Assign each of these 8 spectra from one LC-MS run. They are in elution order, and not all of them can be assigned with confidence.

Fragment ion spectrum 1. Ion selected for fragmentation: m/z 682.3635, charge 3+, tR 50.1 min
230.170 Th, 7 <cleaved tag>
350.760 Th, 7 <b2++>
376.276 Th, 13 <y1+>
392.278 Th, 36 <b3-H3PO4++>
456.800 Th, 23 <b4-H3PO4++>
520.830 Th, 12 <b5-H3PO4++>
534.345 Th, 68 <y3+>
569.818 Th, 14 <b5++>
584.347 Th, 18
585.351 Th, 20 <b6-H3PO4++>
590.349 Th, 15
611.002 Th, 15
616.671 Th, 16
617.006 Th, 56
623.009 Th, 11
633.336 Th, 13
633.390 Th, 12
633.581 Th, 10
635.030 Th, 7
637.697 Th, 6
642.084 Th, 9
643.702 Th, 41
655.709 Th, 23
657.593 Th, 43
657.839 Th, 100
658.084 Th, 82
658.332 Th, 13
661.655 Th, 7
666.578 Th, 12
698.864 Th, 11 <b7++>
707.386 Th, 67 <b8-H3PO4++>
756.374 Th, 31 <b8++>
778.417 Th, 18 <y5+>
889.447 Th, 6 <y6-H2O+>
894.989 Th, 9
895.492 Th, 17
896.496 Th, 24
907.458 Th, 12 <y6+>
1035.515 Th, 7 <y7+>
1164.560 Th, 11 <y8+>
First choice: (tmt)-K(tmt)LT(ph)EQEEN(deam)GTK(tmt) (prob. 90%)
PTMs: a TMT 6/10/11-plex tag on the N-terminus, a TMT 6/10/11-plex tag on K1, phosphorylation on T3, deamidation on N8 and a TMT 6/10/11-plex tag on K11

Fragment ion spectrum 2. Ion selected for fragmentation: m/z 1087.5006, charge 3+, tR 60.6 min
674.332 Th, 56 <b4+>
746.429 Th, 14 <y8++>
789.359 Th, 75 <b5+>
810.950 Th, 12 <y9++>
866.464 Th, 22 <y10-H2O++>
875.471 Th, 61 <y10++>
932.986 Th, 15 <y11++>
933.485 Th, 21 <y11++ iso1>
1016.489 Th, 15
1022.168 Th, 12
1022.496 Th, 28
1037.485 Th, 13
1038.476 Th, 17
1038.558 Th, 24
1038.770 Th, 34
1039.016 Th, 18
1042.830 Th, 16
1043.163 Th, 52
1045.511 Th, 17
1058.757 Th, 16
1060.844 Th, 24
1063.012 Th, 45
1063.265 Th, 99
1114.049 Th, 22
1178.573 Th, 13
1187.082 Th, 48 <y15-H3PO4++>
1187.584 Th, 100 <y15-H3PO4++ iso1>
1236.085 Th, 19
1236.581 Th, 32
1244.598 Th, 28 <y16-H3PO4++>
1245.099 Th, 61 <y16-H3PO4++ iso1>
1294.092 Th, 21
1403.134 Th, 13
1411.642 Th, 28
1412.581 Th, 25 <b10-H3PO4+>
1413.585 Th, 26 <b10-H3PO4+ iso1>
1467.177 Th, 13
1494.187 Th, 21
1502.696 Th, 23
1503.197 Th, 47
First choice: (tmt)-SQNDDFS(ph)YEDEEEMNRNNK(tmt)K(tmt) as its M+1 isotope (prob. 90%)
PTMs: a TMT 6/10/11-plex tag on the N-terminus, phosphorylation on S7, a TMT 6/10/11-plex tag on K19 and a TMT 6/10/11-plex tag on K20
Protein: Uncharacterized protein (PF3D7_0307700, O97255)

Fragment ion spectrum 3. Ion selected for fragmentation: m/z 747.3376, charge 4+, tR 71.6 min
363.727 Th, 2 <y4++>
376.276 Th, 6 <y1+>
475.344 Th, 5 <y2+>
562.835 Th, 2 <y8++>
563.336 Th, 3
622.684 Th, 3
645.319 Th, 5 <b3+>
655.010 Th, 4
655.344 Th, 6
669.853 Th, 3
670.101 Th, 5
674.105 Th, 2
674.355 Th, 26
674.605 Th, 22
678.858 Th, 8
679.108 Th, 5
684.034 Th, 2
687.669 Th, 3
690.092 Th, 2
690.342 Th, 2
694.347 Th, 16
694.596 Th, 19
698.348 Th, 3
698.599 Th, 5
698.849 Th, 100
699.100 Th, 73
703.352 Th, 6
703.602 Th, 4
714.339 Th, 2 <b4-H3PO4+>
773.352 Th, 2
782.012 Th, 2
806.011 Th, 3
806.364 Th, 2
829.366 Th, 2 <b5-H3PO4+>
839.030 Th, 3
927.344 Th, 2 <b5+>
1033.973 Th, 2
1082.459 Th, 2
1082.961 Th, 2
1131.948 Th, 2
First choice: (tmt)-HYDS(ph)DK(tmt)S(ph)S(ph)EDIIGDNHVK(tmt) (prob. 85%); else something unlisted (prob. 15%)
PTMs: a TMT 6/10/11-plex tag on the N-terminus, phosphorylation on S4, a TMT 6/10/11-plex tag on K6, phosphorylation on S7, phosphorylation on S8 and a TMT 6/10/11-plex tag on K18
Protein: Uncharacterized protein (PF3D7_0609700, C6KSU4)

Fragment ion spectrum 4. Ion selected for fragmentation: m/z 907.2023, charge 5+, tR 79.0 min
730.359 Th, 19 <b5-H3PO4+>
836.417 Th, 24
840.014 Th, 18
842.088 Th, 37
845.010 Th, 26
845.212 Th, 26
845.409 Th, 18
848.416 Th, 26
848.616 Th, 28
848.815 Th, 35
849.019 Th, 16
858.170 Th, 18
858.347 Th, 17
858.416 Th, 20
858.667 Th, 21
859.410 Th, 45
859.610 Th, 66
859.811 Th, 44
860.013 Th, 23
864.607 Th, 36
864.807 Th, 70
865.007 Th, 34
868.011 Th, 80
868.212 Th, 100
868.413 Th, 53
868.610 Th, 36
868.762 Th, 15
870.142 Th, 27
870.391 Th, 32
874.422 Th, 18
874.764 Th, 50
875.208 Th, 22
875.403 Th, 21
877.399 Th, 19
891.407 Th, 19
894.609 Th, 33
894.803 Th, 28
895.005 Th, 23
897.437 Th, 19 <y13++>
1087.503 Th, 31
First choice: (tmt)-DSTS(ph)QLN(deam)GC(cam)DNTEDIHLNNHYTADQM(ox)YNNVIDHK(tmt) (prob. 35%); else (tmt)-DSTS(ph)QLNGC(cam)DN(deam)TEDIHLNNHYTADQM(ox)YNNVIDHK(tmt) (prob. 5%); else (tmt)-DSTS(ph)QLNGC(cam)DNTEDIHLNN(deam)HYTADQM(ox)YNNVIDHK(tmt) (prob. 5%); else (tmt)-DSTS(ph)QLNGC(cam)DNTEDIHLN(deam)NHYTADQM(ox)YNNVIDHK(tmt) (prob. 5%); else something unlisted (prob. 50%)

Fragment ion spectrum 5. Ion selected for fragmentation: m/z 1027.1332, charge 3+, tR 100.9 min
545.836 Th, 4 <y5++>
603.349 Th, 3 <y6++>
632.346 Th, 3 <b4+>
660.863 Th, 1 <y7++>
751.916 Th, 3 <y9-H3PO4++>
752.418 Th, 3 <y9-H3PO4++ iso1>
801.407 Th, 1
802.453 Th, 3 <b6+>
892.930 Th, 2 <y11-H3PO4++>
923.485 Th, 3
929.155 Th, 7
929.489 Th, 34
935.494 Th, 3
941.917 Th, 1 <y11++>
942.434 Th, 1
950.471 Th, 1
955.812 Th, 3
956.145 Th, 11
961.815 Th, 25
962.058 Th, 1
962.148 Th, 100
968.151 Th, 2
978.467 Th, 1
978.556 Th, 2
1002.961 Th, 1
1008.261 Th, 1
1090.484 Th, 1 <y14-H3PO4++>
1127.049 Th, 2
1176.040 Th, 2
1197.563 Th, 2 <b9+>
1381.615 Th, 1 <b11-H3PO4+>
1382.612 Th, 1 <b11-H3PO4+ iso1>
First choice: (tmt)-SISDAVS(ph)EVS(ph)DLS(ph)DDNK(tmt)NEK(tmt) (prob. 85%); else something unlisted (prob. 15%)
PTMs: a TMT 6/10/11-plex tag on the N-terminus, phosphorylation on S7, phosphorylation on S10, phosphorylation on S13, a TMT 6/10/11-plex tag on K17 and a TMT 6/10/11-plex tag on K20
Protein: SAC3 domain-containing protein, putative (PF3D7_0602600, C6KSM6)

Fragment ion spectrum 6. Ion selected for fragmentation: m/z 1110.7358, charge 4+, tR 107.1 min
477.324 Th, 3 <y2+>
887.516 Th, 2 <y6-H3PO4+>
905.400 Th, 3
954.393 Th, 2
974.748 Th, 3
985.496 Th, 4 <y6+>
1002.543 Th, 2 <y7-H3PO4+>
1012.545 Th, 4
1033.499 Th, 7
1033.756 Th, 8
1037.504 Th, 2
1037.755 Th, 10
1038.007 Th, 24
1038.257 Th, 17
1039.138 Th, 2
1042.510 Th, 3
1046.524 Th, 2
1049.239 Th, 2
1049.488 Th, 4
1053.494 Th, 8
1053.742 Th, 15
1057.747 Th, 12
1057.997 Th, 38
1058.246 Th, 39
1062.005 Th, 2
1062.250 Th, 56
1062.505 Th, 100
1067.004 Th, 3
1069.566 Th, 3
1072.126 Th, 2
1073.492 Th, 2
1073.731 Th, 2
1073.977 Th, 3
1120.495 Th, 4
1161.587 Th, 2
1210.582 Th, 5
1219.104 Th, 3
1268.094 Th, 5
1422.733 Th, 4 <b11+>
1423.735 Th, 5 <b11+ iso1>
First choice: (tmt)-STSNIGIELYDNEK(tmt)NS(ph)DDS(ph)C(cam)VHNEDS(ph)NNLTK(tmt) (prob. 15%); else (tmt)-STS(ph)NIGIELYDNEK(tmt)NSDDS(ph)C(cam)VHNEDS(ph)NNLTK(tmt) (prob. 5%); else (tmt)-STS(ph)NIGIELYDNEK(tmt)NS(ph)DDSC(cam)VHNEDS(ph)NNLTK(tmt) (prob. 5%); else something unlisted (prob. 75%)

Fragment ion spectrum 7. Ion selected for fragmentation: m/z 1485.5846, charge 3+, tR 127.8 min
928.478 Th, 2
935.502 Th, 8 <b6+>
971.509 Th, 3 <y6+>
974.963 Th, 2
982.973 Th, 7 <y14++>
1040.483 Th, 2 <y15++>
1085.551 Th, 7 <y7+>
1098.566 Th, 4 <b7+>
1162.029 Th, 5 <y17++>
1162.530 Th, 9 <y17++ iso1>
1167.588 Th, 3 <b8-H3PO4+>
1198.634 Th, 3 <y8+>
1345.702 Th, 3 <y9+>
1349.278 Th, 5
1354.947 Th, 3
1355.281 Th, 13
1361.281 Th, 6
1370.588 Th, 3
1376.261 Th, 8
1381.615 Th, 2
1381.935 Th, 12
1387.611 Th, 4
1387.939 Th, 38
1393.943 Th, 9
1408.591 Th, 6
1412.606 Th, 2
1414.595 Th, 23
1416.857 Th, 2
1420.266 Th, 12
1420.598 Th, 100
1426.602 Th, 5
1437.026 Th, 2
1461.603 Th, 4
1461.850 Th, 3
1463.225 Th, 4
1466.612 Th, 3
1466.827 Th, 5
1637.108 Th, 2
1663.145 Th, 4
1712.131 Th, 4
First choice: (tmt)-IINSYDYS(ph)S(ph)HNS(ph)S(ph)DNEDNNNNYFINTNEHNK(tmt) (prob. 85%); else something unlisted (prob. 15%)
PTMs: a TMT 6/10/11-plex tag on the N-terminus, phosphorylation on S8, phosphorylation on S9, phosphorylation on S12, phosphorylation on S13 and a TMT 6/10/11-plex tag on K31
Protein: MMS19-like protein, putative (PF3D7_0505000, C0H4C6)

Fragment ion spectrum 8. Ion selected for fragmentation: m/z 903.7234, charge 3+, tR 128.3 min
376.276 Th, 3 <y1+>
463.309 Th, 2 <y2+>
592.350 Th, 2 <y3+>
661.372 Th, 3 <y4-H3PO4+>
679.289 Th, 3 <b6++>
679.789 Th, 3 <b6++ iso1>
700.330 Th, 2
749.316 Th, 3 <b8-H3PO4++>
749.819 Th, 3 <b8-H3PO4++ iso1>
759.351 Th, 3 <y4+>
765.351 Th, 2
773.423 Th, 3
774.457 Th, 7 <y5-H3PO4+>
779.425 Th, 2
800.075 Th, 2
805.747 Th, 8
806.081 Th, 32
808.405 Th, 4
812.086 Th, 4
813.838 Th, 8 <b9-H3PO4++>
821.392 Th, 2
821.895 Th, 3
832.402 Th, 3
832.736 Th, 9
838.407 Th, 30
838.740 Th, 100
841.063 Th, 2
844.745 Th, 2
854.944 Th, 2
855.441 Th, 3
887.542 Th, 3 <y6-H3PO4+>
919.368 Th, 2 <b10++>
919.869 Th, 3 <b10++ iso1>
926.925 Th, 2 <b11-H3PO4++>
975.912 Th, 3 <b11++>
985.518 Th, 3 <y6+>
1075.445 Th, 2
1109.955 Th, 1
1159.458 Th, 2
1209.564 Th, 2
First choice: (tmt)-S(ph)FC(cam)S(ph)EK(tmt)S(ph)AEILS(ph)ESK(tmt) (prob. 95%)
PTMs: a TMT 6/10/11-plex tag on the N-terminus, phosphorylation on S1, carbamidomethylation on C3, phosphorylation on S4, a TMT 6/10/11-plex tag on K6, phosphorylation on S7, phosphorylation on S12 and a TMT 6/10/11-plex tag on K15
Protein: Uncharacterized protein (PF3D7_0932000, C0H583)

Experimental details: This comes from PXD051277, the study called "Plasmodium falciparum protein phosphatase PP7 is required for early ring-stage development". Sample: Plasmodium falciparum 3D7. Sample conditions: strain: 3D7 DiCre PP7-HA:loxP; material: schizonts (saponin-lysed parasite pellet); medium: RPMI 1640 with Albumax II in human erythrocytes; extract: SMOAC phosphopeptide enrichment, basic reversed-phase fractionation; tmt channels: vehicle (DMSO) vs rapamycin-induced PP7 disruption, 5 each; fraction: fraction 4. The protease here was trypsin. MS2 spectra: CID, acquired on Orbitrap Eclipse.